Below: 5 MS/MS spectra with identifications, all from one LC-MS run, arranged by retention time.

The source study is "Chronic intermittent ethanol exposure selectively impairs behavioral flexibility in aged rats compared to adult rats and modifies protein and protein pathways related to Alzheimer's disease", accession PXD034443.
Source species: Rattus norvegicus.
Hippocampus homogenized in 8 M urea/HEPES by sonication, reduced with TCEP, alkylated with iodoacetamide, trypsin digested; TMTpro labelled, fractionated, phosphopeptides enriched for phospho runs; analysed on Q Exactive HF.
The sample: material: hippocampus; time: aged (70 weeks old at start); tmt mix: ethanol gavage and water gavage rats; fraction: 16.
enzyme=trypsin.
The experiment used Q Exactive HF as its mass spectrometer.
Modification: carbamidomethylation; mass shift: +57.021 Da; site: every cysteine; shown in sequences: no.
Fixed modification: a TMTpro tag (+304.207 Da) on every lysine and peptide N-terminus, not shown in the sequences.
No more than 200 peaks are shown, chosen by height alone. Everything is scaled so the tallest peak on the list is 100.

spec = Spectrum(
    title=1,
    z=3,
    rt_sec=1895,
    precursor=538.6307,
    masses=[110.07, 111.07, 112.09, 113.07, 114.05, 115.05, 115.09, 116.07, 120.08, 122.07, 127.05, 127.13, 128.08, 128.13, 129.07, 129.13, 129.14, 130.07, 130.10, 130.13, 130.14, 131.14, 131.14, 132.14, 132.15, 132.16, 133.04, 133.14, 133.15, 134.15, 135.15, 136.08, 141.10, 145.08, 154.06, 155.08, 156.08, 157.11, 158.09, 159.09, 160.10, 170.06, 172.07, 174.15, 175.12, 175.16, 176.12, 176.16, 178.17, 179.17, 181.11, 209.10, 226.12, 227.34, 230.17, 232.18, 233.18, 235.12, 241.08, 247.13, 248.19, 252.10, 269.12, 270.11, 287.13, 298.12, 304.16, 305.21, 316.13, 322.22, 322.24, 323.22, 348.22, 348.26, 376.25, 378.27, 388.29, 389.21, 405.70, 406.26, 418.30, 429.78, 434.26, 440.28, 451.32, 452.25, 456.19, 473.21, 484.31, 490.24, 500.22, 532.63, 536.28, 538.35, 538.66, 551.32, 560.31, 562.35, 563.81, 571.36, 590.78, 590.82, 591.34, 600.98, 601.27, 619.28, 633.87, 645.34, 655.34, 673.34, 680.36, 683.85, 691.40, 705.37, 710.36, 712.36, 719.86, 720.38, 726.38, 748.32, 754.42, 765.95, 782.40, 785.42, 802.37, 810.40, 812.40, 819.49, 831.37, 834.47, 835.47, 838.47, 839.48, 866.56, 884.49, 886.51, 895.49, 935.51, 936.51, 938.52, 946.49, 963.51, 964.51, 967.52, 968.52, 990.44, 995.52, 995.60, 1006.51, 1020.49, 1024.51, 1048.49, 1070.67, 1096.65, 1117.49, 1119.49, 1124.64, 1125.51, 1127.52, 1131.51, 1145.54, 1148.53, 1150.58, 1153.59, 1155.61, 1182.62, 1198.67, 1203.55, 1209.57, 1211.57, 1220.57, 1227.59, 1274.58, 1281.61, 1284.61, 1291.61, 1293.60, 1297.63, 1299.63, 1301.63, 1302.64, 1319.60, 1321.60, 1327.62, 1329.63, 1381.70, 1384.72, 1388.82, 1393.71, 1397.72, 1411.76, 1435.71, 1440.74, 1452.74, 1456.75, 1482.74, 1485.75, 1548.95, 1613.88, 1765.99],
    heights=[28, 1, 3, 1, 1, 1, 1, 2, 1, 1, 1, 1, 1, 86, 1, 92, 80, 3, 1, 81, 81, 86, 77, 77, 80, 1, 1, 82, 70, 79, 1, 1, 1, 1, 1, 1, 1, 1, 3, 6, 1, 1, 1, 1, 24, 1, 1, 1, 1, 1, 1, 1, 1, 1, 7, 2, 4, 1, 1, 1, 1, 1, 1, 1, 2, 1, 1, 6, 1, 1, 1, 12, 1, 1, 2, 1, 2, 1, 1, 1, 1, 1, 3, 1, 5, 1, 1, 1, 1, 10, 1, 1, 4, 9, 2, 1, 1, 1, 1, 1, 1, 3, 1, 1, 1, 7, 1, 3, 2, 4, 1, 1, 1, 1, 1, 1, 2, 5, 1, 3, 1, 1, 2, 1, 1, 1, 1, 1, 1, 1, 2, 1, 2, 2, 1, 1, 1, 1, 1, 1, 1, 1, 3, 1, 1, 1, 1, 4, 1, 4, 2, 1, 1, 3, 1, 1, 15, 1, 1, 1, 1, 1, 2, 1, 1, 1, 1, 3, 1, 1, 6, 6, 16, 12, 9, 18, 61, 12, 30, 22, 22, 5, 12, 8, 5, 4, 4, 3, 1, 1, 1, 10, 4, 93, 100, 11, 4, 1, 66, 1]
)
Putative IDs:
1) EKEEWER [90%]
Marked peaks:
175.12,y(1)
304.16,y(2)
490.24,y(3)
619.28,y(4)
748.32,y(5)
590.82,y(6)^2
434.26,b(1)
866.56,b(2)
995.60,b(3)
1124.64,b(4)
720.38,b(6)^2
157.11,y(1)-H2O
158.09,y(1)-NH3
287.13,y(2)-NH3
473.21,y(3)-NH3
601.27,y(4)-H2O
406.26,a(1)
1096.65,a(4)
532.63,precursor-H2O^3
1613.88,precursor
112.09,R-NH3 immonium
159.09,W immonium
305.21,cleaved tag
127.13,reporter
128.13,reporter
129.13,reporter
129.14,reporter
130.13,reporter
130.14,reporter
131.14,reporter
131.14,reporter
132.14,reporter
132.15,reporter
133.14,reporter
133.15,reporter
134.15,reporter
135.15,reporter
160.10,W immonium iso1
176.12,y(1) iso1

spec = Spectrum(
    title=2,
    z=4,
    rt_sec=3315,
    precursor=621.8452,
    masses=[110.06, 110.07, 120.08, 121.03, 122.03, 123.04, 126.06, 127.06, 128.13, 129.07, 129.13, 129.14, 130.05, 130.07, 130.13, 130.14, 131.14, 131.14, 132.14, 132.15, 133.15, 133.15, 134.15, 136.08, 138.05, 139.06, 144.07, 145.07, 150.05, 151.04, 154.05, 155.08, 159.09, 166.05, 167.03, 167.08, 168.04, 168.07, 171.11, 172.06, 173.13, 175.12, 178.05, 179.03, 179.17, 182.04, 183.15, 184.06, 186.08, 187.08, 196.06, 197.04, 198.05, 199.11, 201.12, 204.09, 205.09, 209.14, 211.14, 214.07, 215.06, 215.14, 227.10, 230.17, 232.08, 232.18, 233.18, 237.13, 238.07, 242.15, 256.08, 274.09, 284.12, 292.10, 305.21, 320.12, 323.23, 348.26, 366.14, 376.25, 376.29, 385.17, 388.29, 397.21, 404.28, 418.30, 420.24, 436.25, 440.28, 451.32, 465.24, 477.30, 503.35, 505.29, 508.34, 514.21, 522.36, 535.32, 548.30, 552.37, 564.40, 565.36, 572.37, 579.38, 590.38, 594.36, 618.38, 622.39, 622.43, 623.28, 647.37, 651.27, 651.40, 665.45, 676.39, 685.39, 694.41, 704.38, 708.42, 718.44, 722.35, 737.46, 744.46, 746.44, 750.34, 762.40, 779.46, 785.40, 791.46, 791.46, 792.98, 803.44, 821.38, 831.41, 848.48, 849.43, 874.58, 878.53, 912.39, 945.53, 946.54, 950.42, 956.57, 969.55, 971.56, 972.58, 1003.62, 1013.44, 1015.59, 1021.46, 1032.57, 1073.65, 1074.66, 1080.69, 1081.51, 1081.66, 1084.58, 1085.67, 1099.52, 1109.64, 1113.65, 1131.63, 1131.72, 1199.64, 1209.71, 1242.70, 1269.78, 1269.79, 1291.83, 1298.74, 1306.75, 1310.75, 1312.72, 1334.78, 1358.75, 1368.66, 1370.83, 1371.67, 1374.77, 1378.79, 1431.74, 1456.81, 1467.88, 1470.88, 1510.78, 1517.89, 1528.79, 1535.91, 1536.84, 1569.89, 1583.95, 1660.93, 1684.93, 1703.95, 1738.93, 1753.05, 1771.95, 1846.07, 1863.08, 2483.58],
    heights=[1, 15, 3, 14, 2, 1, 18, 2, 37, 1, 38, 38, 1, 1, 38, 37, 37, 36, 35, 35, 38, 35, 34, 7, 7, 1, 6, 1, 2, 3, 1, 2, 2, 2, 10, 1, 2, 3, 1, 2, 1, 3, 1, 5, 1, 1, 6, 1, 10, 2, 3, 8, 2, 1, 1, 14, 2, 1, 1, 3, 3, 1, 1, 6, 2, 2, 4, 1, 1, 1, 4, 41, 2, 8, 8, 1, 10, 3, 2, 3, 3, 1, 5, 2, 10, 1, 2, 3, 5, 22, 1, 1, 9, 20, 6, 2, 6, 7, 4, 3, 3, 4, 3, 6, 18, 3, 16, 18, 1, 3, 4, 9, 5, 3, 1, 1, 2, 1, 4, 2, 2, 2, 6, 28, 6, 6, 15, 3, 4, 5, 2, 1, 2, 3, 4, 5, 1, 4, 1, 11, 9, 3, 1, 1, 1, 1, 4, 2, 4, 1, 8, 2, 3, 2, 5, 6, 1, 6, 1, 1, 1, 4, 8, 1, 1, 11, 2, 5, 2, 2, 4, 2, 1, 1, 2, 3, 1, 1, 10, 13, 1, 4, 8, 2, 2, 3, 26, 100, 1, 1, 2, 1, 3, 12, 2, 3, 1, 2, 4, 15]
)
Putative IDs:
1) AELQPLPGETEHVAEAGK [99%]
Marked peaks:
451.32,y(1)
508.34,y(2)
579.38,y(3)
708.42,y(4)
779.46,y(5)
878.53,y(6)
1015.59,y(7)
1431.74,y(11)
1528.79,y(12)
1738.93,y(14)
376.25,b(1)
505.29,b(2)
618.38,b(3)
746.44,b(4)
956.57,b(6)
1510.78,y(12)-H2O
348.26,a(1)
477.30,a(2)
590.38,a(3)
718.44,a(4)
284.12,PGE internal
385.17,PGET internal
397.21,LPGE internal
436.25,QPLP internal
514.21,PGETE internal
651.27,PGETEH internal
110.07,H immonium
305.21,cleaved tag
128.13,reporter
129.13,reporter
129.14,reporter
130.13,reporter
130.14,reporter
131.14,reporter
131.14,reporter
132.14,reporter
132.15,reporter
133.15,reporter
133.15,reporter
134.15,reporter

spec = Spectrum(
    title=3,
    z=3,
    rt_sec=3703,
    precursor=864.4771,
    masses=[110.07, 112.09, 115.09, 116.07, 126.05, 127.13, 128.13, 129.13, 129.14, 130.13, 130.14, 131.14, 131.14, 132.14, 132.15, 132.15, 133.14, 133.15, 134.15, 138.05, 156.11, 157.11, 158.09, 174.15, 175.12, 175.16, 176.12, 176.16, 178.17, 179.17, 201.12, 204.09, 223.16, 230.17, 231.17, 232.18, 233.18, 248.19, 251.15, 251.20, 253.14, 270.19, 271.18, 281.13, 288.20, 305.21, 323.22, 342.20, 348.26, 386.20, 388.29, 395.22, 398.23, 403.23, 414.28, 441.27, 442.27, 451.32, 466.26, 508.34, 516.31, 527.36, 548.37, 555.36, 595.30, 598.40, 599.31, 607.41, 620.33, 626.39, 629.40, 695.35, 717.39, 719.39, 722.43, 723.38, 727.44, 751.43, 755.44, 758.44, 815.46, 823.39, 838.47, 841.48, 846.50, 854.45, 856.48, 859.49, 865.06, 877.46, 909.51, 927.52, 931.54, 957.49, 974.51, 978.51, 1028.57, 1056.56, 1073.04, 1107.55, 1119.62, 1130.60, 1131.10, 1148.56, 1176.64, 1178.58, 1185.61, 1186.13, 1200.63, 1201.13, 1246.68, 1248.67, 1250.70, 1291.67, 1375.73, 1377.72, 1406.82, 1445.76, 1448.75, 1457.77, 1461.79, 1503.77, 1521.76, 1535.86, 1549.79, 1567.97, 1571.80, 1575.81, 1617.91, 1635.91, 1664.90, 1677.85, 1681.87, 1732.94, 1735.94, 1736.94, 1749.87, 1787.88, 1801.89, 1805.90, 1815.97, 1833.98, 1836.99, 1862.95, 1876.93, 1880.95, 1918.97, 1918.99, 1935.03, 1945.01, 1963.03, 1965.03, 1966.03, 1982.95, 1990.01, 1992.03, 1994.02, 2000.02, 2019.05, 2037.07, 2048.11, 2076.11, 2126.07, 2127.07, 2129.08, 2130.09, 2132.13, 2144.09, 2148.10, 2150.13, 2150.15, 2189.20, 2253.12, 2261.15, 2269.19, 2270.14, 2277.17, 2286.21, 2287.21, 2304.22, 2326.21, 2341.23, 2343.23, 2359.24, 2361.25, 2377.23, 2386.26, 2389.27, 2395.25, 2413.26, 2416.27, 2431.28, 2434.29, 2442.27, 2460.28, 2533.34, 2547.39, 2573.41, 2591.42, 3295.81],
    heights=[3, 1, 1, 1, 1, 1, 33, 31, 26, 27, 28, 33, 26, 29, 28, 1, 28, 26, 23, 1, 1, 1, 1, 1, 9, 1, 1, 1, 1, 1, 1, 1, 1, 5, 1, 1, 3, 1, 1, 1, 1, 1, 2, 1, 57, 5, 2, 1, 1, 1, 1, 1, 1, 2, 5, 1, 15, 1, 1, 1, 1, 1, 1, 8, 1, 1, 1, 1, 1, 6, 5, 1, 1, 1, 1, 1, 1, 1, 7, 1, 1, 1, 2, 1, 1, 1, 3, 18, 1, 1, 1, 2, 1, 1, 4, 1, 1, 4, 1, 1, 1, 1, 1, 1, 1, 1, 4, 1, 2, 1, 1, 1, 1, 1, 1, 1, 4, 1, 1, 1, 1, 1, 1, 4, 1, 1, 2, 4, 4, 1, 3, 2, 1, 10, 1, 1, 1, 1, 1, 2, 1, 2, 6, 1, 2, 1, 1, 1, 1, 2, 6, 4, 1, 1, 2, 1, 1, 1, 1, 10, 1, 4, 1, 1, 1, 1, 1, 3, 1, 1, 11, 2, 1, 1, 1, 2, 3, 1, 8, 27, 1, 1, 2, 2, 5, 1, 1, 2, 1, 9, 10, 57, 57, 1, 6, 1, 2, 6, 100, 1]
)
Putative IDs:
1) HLAETAEEKDTELLDLR [99%]
Marked peaks:
175.12,y(1)
288.20,y(2)
403.23,y(3)
516.31,y(4)
629.40,y(5)
758.44,y(6)
859.49,y(7)
974.51,y(8)
1406.82,y(9)
1535.86,y(10)
1664.90,y(11)
1735.94,y(12)
1836.99,y(13)
2037.07,y(15)
2150.15,y(16)
717.39,y(16)^3
442.27,b(1)
555.36,b(2)
626.39,b(3)
755.44,b(4)
856.48,b(5)
927.52,b(6)
1056.56,b(7)
1185.61,b(8)
1617.91,b(9)
1732.94,b(10)
1833.98,b(11)
1963.03,b(12)
2076.11,b(13)
2189.20,b(14)
2304.22,b(15)
157.11,y(1)-H2O
158.09,y(1)-NH3
270.19,y(2)-H2O
271.18,y(2)-NH3
386.20,y(3)-NH3
841.48,y(7)-H2O
957.49,y(8)-NH3
2019.05,y(15)-H2O
2132.13,y(16)-H2O
838.47,b(5)-H2O
909.51,b(6)-H2O
1815.97,b(11)-H2O
1945.01,b(12)-H2O
2286.21,b(15)-H2O
2287.21,b(15)-NH3
414.28,a(1)
527.36,a(2)
598.40,a(3)
727.44,a(4)
1028.57,a(7)
1935.03,a(12)
2048.11,a(13)
2591.42,precursor
342.20,LLD internal
110.07,H immonium
112.09,R-NH3 immonium
305.21,cleaved tag
127.13,reporter
128.13,reporter
129.13,reporter
129.14,reporter
130.13,reporter
130.14,reporter
131.14,reporter
131.14,reporter
132.14,reporter
132.15,reporter
132.15,reporter
133.14,reporter
133.15,reporter
134.15,reporter
176.12,y(1) iso1
1736.94,y(12) iso1

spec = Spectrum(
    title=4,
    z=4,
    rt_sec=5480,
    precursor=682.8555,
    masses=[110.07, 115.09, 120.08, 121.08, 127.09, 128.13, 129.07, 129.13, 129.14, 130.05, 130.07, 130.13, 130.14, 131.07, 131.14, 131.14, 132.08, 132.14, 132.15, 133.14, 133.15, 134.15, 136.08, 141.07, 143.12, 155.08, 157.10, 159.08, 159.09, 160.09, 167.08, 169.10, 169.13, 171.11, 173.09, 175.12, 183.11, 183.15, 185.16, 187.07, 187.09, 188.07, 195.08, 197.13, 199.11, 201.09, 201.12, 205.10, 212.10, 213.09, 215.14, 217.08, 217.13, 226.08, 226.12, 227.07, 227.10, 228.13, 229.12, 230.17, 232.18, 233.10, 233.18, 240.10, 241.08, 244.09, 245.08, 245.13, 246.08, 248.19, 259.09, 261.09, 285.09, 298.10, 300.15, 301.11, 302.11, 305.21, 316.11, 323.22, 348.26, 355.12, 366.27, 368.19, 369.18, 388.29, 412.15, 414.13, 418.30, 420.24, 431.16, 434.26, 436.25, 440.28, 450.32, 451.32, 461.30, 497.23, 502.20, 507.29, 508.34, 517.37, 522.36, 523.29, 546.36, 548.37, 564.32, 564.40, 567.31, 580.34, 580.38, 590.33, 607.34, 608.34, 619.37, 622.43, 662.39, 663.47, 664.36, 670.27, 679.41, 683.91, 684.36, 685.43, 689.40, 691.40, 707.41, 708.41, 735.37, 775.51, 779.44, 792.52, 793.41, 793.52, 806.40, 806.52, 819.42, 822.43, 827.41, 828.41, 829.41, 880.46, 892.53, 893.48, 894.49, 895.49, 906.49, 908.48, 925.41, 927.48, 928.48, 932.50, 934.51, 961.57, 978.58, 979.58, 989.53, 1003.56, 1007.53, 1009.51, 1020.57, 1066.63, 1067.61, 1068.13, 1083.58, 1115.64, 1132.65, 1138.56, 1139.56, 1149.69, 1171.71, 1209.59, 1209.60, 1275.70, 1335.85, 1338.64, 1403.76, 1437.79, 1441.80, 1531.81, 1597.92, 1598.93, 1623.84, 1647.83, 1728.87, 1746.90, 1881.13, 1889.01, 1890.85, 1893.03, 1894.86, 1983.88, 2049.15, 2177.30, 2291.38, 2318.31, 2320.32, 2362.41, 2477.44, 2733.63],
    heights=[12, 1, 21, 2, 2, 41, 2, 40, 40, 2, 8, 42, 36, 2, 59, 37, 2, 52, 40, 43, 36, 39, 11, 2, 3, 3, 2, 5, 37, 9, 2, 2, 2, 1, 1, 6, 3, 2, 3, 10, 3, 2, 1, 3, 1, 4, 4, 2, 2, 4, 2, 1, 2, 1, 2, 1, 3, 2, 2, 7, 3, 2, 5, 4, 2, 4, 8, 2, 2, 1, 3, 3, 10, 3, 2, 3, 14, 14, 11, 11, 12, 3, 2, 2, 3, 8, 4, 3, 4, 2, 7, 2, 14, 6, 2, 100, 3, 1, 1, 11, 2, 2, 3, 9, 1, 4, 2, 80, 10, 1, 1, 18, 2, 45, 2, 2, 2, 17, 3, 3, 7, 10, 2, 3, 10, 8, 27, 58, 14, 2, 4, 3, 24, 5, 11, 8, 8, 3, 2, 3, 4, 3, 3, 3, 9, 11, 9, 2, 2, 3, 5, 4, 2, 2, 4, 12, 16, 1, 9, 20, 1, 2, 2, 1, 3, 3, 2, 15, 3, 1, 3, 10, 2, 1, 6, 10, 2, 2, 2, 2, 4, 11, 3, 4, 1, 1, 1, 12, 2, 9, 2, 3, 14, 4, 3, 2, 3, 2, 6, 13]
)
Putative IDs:
1) MATVWDEAEQDGIGEEVLK [99%]
Marked peaks:
451.32,y(1)
564.40,y(2)
663.47,y(3)
792.52,y(4)
978.58,y(6)
436.25,b(1)
507.29,b(2)
608.34,b(3)
707.41,b(4)
893.48,b(5)
1138.56,y(18)-NH3^2
590.33,b(3)-H2O
689.40,b(4)-H2O
580.34,a(3)
679.41,a(4)
228.13,GIG internal
298.10,DEA-H2O internal
300.15,IGE internal
301.11,QDG internal
316.11,DEA internal
431.16,WDE internal
502.20,WDEA internal
159.09,W immonium
305.21,cleaved tag
128.13,reporter
129.13,reporter
129.14,reporter
130.13,reporter
130.14,reporter
131.14,reporter
131.14,reporter
132.14,reporter
132.15,reporter
133.14,reporter
133.15,reporter
134.15,reporter
160.09,W immonium iso1

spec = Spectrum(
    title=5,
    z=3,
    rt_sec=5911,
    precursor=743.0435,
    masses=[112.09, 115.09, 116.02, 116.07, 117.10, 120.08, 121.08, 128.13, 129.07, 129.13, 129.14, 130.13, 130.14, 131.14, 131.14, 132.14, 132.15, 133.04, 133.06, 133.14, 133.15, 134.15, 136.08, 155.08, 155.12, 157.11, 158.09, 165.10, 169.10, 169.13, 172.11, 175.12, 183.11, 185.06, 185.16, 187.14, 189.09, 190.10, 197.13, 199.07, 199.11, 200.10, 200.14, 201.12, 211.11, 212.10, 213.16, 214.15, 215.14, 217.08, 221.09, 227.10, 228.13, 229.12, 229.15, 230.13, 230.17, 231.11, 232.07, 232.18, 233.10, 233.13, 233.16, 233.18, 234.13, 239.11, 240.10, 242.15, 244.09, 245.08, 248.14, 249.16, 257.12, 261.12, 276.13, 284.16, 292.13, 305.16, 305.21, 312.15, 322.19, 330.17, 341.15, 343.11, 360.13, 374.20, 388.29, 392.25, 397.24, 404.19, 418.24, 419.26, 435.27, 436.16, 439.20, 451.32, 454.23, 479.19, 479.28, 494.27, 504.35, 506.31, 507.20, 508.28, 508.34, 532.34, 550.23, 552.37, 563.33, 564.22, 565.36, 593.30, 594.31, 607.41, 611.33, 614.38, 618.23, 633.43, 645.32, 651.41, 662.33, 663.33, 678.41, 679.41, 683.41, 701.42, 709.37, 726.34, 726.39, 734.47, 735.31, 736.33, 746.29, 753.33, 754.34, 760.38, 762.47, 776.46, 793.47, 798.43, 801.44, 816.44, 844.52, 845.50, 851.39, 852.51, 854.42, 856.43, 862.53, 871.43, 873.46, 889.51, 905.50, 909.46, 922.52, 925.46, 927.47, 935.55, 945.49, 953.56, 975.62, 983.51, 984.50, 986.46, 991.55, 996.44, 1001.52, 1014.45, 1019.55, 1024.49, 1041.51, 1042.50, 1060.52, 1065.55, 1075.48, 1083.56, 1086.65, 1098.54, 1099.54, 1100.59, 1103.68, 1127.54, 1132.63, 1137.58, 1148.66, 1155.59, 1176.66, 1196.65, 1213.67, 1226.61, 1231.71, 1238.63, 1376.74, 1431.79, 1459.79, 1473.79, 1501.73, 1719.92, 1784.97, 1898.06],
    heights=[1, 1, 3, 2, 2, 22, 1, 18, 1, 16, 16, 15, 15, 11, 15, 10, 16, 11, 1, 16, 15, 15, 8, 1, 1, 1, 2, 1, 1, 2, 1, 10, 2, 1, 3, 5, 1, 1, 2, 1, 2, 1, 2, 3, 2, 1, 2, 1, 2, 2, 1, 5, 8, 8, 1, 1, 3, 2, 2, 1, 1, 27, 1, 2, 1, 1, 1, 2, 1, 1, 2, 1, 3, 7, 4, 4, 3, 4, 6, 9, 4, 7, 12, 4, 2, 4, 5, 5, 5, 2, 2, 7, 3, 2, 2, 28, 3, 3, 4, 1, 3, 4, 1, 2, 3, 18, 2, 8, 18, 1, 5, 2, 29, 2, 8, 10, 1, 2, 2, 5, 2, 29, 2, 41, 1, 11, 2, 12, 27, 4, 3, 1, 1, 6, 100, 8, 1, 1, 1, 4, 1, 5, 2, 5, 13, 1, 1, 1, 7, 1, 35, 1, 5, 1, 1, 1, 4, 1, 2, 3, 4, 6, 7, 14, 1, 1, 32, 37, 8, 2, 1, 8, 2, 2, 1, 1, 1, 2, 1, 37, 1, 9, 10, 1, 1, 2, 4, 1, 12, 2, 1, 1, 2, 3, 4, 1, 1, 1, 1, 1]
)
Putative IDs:
1) SSDCPYIVQFYGALFR [99%]
Marked peaks:
175.12,y(1)
322.19,y(2)
435.27,y(3)
506.31,y(4)
563.33,y(5)
726.39,y(6)
873.46,y(7)
1001.52,y(8)
1100.59,y(9)
1213.67,y(10)
1376.74,y(11)
1473.79,y(12)
392.25,b(1)
479.28,b(2)
594.31,b(3)
754.34,b(4)
851.39,b(5)
1014.45,b(6)
1127.54,b(7)
1226.61,b(8)
1501.73,b(10)
157.11,y(1)-H2O
158.09,y(1)-NH3
305.16,y(2)-NH3
418.24,y(3)-NH3
709.37,y(6)-NH3
856.43,y(7)-NH3
984.50,y(8)-NH3
1083.56,y(9)-NH3
1196.65,y(10)-NH3
736.33,b(4)-H2O
996.44,b(6)-H2O
726.34,a(4)
986.46,a(6)
1099.54,a(7)
129.07,GA internal
185.16,IV-CO internal
200.14,VQ-CO internal
213.16,IV internal
221.09,YG internal
228.13,VQ internal
233.13,PY-CO internal
242.15,GAL internal
248.14,QF-CO internal
261.12,PY internal
276.13,QF internal
292.13,YGA internal
439.20,QFY internal
112.09,R-NH3 immonium
120.08,F immonium
133.04,C(cam) immonium
136.08,Y immonium
305.21,cleaved tag
128.13,reporter
129.13,reporter
129.14,reporter
130.13,reporter
130.14,reporter
131.14,reporter
131.14,reporter
132.14,reporter
132.15,reporter
133.14,reporter
133.15,reporter
134.15,reporter
121.08,F immonium iso1
234.13,PY-CO internal iso1